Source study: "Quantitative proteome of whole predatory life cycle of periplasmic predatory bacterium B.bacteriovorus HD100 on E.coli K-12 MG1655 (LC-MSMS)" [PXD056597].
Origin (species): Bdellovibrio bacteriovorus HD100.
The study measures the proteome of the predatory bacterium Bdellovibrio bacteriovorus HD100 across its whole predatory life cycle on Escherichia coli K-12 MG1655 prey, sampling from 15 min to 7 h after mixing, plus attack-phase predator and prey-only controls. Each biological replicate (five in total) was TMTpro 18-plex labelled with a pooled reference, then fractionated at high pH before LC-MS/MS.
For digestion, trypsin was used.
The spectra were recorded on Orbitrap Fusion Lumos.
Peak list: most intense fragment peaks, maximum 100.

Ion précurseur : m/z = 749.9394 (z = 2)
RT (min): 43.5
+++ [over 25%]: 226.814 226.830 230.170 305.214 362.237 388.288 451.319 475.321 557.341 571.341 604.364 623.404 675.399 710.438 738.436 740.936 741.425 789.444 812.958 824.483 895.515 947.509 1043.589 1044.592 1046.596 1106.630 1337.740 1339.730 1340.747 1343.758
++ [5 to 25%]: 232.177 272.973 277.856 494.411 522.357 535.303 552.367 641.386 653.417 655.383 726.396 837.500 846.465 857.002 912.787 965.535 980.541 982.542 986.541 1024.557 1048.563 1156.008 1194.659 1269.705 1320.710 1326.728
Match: (+304.21)-GLEANGTTK(+304.21) 0.99
Mods: a TMTpro tag on the N-terminus and a TMTpro tag on K9
Formula: C52[13C]14H113N13[15N]4O21
Share of listed intensity explained: 32%
Cleavages seen: 8 of 8
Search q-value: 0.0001
Protein's organism: Bdellovibrio bacteriovorus
Order not shown by the fragments: none
Assigned peaks:
mz,ion
451.319,y1
552.367,y2
653.417,y3
710.438,y4
824.483,y5
895.515,y6
1024.557,y7
362.237,b1
475.321,b2
604.364,b3
675.399,b4
789.444,b5
846.465,b6
947.509,b7
1048.563,b8
740.936,p-H2O²⁺
741.425,p-NH3²⁺
305.214,cleaved tag